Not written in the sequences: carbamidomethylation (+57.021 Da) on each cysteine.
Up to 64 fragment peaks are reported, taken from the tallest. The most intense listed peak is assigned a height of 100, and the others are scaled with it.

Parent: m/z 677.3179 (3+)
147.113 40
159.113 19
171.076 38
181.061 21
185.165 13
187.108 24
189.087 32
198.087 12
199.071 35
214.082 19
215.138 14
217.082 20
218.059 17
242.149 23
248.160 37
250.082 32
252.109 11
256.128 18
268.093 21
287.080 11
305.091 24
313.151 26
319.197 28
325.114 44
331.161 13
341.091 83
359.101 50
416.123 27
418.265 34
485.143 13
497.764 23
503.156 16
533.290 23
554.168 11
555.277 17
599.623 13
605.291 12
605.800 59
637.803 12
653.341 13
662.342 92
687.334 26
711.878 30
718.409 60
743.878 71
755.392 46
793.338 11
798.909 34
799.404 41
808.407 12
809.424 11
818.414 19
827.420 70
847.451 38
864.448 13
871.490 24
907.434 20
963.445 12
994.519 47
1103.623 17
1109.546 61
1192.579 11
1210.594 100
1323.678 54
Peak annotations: y(1) 147.113, int SV-CO 159.113, int SV 187.108, a(2) 189.087, b(2)-H2O 199.071, int LT 215.138, b(2) 217.082, int CG 218.059, y(2) 248.160, int SCG-H2O 287.080, int SCG 305.091, y(3) 319.197, int GSSV 331.161, b(3)-H2O 359.101, b(4)-H2O 416.123, y(4) 418.265, y(9)²⁺ 497.764, b(5)-H2O 503.156, y(5) 533.290, y(10)²⁺ 555.277, y(17)³⁺ 605.291, y(11)²⁺ 605.800, y(12)-H2O²⁺ 653.341, y(12)²⁺ 662.342, y(13)²⁺ 711.878, y(7) 718.409, y(14)²⁺ 755.392, y(15)²⁺ 798.909, y(15)²⁺ M+1 799.404, y(16)-H2O²⁺ 818.414, y(16)²⁺ 827.420, y(8) 847.451, y(17)²⁺ 907.434, y(9) 994.519, y(10) 1109.546, y(11)-H2O 1192.579, y(11) 1210.594, y(12) 1323.678
Potential peptides:
1. ESCGSSVLTDFEGKDVATK [confident, 99%]
Formula: C84H136N22O34S | Calculated monoisotopic mass: 2028.9310 Da | Intensity explained: 68% | Bond coverage: 16 of 18 | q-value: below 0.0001 | Source protein: Zinc finger protein 185 (ZNF185, O15231) | Protein positions: 464-482 | Species: Homo sapiens | Observed mass: 2028.932 Da | Order not shown by the fragments: E1-S2, G13-K14

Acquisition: Organism of origin: Homo sapiens. Peptides were generated by digestion with trypsin. Fragmentation was carried out by HCD, with Q Exactive HF as the instrument.